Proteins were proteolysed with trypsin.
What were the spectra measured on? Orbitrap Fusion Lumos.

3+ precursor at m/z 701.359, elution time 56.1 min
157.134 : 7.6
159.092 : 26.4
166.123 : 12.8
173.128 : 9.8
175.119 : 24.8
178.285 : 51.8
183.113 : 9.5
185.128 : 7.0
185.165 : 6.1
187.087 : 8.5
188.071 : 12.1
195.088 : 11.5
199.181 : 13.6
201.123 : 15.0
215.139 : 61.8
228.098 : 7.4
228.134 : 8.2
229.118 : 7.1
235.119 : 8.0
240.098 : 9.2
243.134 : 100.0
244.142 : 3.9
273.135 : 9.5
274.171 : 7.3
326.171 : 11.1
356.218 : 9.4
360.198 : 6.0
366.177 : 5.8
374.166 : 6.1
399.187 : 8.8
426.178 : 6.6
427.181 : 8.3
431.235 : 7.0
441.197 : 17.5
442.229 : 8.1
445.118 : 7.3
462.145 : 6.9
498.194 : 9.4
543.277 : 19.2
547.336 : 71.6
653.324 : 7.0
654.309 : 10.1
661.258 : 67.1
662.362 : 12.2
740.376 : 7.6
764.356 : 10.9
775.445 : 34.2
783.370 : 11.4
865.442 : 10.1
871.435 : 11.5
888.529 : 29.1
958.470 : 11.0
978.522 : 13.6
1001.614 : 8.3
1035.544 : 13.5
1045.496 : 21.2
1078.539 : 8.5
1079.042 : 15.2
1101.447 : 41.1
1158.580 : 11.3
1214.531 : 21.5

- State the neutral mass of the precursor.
  Mass (neutral) 2101.055 Da, computed as (m/z − 1.00728) × 3.

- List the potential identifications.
  HGTSDYPLDDIIIDPFKR, near certain

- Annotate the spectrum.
  175.119 = y1 | 195.088 = b2 | 274.171 = y4++ | 326.171 = int PLD | 441.197 = int PLDD | 498.194 = b5 | 547.336 = y4 | 661.258 = b6 | 662.362 = y5 | 775.445 = y6 | 888.529 = y7 | 1001.614 = y8 | 1101.447 = b10 | 1214.531 = b11